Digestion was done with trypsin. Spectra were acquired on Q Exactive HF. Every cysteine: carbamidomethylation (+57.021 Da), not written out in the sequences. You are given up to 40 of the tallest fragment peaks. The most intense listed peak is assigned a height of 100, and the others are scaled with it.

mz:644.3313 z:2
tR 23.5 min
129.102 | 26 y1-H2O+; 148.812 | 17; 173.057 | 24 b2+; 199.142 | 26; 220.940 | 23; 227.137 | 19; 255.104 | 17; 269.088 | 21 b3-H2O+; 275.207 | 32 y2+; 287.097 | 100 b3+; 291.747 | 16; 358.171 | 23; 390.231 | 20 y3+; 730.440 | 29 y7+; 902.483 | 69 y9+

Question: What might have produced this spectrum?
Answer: DGNVGDIGGIDKK - 99%

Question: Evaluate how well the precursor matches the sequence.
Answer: Expected m/z 644.3306; deviation +1.1 ppm.

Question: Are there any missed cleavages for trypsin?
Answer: 1 skipped, after K12.

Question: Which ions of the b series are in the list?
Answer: b2 and b3.

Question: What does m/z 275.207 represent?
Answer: That peak, m/z 275.207, is y2+: the last 2 residues (KK), charge 1+.